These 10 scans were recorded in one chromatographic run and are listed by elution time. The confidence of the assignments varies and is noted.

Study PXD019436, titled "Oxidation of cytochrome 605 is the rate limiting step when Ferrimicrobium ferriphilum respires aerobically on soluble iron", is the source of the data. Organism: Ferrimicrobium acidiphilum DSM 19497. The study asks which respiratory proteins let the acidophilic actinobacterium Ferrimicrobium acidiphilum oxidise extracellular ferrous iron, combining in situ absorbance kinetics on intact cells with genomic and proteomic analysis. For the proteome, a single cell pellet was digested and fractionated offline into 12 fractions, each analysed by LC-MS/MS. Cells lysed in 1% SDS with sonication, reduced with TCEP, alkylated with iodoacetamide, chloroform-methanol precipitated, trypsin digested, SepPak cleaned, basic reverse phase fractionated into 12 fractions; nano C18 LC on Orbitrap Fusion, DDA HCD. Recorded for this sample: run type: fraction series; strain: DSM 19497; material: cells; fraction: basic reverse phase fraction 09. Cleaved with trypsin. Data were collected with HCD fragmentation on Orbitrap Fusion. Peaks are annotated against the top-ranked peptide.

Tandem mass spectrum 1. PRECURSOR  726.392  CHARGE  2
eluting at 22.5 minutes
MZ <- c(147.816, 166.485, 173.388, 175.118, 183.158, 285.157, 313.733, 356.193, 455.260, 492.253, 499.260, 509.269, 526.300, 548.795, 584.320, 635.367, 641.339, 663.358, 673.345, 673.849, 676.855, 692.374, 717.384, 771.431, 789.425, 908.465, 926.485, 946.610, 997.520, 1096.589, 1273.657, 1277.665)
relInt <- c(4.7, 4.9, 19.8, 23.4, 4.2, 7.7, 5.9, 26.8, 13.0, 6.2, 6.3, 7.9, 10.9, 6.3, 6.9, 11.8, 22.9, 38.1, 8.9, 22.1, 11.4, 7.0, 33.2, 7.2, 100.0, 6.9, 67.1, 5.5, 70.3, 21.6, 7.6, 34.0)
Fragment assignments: y1 (175.118) | b3 (285.157) | b4 (356.193) | b5 (455.260) | y3 (492.253) | y8^2 (499.260) | b6-17 (509.269) | b6 (526.300) | y9^2 (548.795) | y10^2 (584.320) | a7 (635.367) | y11^2 (641.339) | b7 (663.358) | y12^2 (676.855) | y5 (692.374) | prec-18^2 (717.384) | y6 (789.425) | y7-18 (908.465) | y7 (926.485) | y8 (997.520) | y9 (1096.589) | b12 (1277.665)
Peptide matches:
* VANAVAHPSIVW[Dioxidation]R (0.85)
* none of these (0.15)
Formula: C65H102N20O18 | Measured neutral mass: 1450.769 Da

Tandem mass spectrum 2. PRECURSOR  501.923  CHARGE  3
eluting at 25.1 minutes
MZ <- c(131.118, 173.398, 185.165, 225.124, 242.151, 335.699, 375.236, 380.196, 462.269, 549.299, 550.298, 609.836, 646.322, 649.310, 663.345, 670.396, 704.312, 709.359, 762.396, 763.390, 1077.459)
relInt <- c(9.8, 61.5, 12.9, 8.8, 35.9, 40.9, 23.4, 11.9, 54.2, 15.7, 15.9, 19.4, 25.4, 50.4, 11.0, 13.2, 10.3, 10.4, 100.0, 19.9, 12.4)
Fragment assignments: b2-18 (225.124) | y3 (375.236) | b3 (380.196) | y4 (462.269) | y5 (549.299) | y6-17 (646.322) | y6 (663.345)
Peptide matches:
* ELHFVTNNSSLSR (0.90)
Formula: C64H102N20O22 | Measured neutral mass: 1502.747 Da | Peptide ends: one end was not made by the enzyme

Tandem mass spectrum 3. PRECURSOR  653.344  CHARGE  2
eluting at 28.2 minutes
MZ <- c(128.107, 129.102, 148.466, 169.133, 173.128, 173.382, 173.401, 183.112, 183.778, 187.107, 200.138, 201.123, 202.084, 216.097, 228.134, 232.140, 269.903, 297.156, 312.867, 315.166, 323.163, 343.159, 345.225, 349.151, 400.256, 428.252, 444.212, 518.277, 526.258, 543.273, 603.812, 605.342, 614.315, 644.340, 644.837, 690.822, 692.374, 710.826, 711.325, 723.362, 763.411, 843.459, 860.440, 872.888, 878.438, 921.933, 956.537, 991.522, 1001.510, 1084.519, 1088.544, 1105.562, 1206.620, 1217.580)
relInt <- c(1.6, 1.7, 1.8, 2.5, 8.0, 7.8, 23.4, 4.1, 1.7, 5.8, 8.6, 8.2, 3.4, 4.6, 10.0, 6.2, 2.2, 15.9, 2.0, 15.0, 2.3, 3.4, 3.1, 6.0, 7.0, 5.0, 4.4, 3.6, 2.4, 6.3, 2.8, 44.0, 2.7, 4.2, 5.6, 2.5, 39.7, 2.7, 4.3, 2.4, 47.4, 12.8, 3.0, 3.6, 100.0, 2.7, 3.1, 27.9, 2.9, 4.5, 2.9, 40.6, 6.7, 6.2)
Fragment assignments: a2 (173.128) | b2-18 (183.112) | internal NL-28 (200.138) | b2 (201.123) | internal TN (216.097) | internal NL (228.134) | y2 (232.140) | b3-18 (297.156) | b3 (315.166) | internal NLD (343.159) | y3 (345.225) | a4 (400.256) | b4 (428.252) | internal TNLD (444.212) | b5-17 (526.258) | b5 (543.273) | y11^2 (603.812) | y5 (605.342) | b6 (614.315) | prec-18^2 (644.340) | prec-17^2 (644.837) | y6 (692.374) | y7 (763.411) | y8 (878.438) | y9 (991.522) | y10-17 (1088.544) | y10 (1105.562) | y11 (1206.620)
Peptide matches:
* VTNLDASPYLGR (0.99)
Formula: C57H92N16O19 | Measured neutral mass: 1304.673 Da | Peptide ends: one end was not made by the enzyme

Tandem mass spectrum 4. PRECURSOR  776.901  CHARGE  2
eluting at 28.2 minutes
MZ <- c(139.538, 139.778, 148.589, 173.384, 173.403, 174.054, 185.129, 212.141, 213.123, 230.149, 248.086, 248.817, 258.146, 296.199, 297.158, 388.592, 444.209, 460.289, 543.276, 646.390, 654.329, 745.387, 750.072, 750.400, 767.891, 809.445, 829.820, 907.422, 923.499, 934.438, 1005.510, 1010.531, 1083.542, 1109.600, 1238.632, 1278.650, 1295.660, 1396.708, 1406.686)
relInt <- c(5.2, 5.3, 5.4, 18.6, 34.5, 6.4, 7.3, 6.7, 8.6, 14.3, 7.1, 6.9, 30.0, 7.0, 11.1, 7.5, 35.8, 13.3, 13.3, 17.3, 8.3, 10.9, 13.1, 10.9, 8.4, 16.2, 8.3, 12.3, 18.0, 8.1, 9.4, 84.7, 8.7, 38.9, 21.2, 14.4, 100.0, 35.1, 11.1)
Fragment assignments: internal LA (185.129) | a2 (230.149) | b2 (258.146) | b3-18 (297.158) | b4 (444.209) | y4 (460.289) | b5 (543.276) | y6 (646.390) | prec-18^2 (767.891) | y7 (809.445) | b8 (907.422) | y8 (923.499) | y9 (1010.531) | y10 (1109.600) | y11 (1238.632) | y12-17 (1278.650) | y12 (1295.660) | y13 (1396.708)
Peptide matches:
* [Carbamidomethyl]-VTGEVSNYSVTLAR (0.85)
* none of these (0.15)
Formula: C66H109N19O24 | Measured neutral mass: 1551.787 Da

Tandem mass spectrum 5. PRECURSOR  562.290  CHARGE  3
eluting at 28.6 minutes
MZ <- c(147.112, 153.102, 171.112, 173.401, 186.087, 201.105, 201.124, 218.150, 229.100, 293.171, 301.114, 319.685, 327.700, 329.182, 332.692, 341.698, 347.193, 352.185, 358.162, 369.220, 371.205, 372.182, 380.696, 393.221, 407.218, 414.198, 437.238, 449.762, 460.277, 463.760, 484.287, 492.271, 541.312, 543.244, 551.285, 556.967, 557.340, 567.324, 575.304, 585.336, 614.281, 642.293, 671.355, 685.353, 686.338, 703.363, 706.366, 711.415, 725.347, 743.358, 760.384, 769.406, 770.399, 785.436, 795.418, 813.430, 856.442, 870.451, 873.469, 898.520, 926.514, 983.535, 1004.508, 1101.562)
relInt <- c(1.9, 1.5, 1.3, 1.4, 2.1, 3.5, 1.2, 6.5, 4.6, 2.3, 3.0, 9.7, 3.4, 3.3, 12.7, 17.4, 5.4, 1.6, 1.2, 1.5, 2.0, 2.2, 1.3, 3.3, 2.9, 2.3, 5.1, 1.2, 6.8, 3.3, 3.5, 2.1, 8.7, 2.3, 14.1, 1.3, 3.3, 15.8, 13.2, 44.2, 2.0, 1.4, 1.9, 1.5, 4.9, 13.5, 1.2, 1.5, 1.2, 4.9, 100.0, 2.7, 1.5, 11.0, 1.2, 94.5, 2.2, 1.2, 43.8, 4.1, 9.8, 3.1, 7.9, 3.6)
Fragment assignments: no assignments
Peptide matches: no peptide assigned
Measured neutral mass: 1683.848 Da

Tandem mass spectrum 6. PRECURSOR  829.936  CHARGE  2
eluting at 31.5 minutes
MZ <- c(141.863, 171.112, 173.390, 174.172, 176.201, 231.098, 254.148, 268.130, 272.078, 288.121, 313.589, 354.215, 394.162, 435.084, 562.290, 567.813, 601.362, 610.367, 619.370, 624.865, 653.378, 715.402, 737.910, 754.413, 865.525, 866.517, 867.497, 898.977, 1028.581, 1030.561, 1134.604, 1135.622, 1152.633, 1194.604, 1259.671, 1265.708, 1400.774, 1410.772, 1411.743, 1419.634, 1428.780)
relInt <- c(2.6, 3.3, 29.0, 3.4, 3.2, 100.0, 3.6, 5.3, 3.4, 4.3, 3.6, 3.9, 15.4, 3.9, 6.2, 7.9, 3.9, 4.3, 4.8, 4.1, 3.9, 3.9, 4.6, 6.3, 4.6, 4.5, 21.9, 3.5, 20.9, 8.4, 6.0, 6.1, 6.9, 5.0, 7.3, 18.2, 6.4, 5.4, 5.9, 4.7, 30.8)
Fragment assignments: b2 (171.112) | y2 (231.098) | internal GET (288.121) | internal PQK (354.215) | y3 (394.162) | internal PSTLY (562.290) | b11-18^2 (567.813) | b7 (754.413) | b8 (867.497) | b11-18 (1134.604) | b11 (1152.633) | b12 (1265.708) | a13 (1400.774) | b13-18 (1410.772) | b13-17 (1411.743) | b13 (1428.780)
Peptide matches:
* LGETPQKLPSTLYPD (0.90)
Formula: C75H119N17O25 | Measured neutral mass: 1657.857 Da | Peptide ends: one end was not made by the enzyme

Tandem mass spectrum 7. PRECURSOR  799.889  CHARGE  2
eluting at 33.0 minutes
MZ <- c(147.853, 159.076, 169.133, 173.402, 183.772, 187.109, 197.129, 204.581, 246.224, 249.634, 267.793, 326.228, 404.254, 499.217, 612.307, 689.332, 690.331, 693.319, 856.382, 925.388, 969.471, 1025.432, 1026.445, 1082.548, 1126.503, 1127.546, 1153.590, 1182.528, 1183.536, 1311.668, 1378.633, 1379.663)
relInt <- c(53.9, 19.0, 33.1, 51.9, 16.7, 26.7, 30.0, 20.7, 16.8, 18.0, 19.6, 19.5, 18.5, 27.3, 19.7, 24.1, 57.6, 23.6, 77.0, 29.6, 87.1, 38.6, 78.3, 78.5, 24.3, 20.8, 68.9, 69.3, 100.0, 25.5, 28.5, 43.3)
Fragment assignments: b2 (159.076) | b6-18 (499.217) | y5 (693.319) | y6 (856.382) | y7 (969.471) | y8 (1082.548) | y9 (1153.590) | y11 (1311.668)
Peptide matches:
* SAESAAIIYQW[Dioxidation]AEK (0.85)
* none of these (0.15)
Formula: C71H107N17O25 | Measured neutral mass: 1597.763 Da

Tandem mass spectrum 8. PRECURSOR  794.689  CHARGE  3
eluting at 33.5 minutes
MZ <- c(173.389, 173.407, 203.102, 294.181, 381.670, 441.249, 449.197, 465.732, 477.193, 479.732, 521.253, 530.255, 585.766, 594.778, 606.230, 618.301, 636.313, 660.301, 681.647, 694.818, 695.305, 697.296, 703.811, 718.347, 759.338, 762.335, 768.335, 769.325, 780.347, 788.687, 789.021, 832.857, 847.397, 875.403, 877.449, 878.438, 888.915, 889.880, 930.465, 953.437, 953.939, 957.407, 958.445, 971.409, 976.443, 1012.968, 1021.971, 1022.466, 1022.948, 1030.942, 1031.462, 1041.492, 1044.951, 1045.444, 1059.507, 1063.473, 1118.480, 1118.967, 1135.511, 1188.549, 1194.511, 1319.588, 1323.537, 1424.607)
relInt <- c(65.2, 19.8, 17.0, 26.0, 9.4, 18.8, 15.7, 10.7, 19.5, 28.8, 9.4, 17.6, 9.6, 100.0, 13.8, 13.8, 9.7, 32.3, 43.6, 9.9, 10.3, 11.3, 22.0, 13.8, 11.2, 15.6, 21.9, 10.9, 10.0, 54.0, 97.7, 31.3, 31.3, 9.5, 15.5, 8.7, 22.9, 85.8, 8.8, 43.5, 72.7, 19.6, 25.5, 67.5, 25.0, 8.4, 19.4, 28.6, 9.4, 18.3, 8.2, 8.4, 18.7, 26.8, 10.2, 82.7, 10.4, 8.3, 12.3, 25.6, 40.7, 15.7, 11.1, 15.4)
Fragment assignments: y2 (294.181) | b6^2 (381.670) | y3 (441.249) | a4 (449.197) | b4 (477.193) | b8^2 (479.732) | b9-18^2 (521.253) | b9^2 (530.255) | b10-18^2 (585.766) | b10^2 (594.778) | b5 (606.230) | b11^2 (660.301) | y16^3 (681.647) | b12-18^2 (694.818) | b12-17^2 (695.305) | b12^2 (703.811) | y5 (718.347) | b13-18^2 (759.338) | b6 (762.335) | b13^2 (768.335) | prec-18^3 (788.687) | prec-17^3 (789.021) | b14^2 (832.857) | y6 (847.397) | y14^2 (888.915) | b15^2 (889.880) | a8 (930.465) | y15^2 (953.437) | y15^2 M+1 (953.939) | b8 (958.445) | b16^2 (971.409) | y7 (976.443) | y16-18^2 (1012.968) | y16^2 (1021.971) | y16^2 M+1 (1022.466) | b9-18 (1041.492) | b17^2 (1044.951) | b17^2 M+1 (1045.444) | b9 (1059.507) | y8 (1063.473) | b18^2 (1118.480) | b10 (1188.549) | y9 (1194.511) | b11 (1319.588) | y11 (1424.607)
Peptide matches:
* C[Pyro-carbamidomethyl]PVHERPVTEMSEENYFFK (0.70)
* none of these (0.30)
Measured neutral mass: 2381.045 Da

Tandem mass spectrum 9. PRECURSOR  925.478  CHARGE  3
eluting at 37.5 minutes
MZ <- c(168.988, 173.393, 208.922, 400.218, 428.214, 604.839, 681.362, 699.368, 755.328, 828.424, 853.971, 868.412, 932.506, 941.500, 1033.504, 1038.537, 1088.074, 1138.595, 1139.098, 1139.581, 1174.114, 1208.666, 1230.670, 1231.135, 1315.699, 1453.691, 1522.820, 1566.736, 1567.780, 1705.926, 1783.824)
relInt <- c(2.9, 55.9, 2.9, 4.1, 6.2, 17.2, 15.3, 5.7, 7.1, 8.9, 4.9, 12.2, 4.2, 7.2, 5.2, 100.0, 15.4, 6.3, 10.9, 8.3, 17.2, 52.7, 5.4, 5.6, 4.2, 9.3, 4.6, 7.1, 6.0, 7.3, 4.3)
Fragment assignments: a5 (400.218) | b5 (428.214) | y12^2 (604.839) | b8-18 (681.362) | b8 (699.368) | y8 (828.424) | y19^2 (932.506) | y9 (941.500) | y21^2 (1038.537) | y22^2 (1088.074) | y23^2 (1138.595) | y23^2 M+1 (1139.098) | y24^2 (1174.114) | y12 (1208.666) | y25^2 (1230.670) | b16 (1453.691) | y17 (1705.926)
Peptide matches:
* GAN[Deamidated]AIATVPDASPSAELPGIISATQ[Deamidated]HGVK (0.85)
* none of these (0.15)
Formula: C120H196N32O43 | Measured neutral mass: 2773.412 Da

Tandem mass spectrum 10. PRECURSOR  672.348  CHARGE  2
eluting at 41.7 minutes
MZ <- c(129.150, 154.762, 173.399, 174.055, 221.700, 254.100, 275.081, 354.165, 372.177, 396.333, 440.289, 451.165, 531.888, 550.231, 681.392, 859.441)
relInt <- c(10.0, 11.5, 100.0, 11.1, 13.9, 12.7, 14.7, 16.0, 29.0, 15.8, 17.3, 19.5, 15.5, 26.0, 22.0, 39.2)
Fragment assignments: internal GGC[Carbamidomethyl] (275.081) | b3-18 (354.165) | b3 (372.177) | y5 (451.165) | y6 (550.231) | b6 (681.392) | y9 (859.441)
Peptide matches:
* ELEIPVIVGGC[Carbamidomethyl]AS (0.90)
Formula: C58H98N14O20S | Measured neutral mass: 1342.681 Da | Peptide ends: one end was not made by the enzyme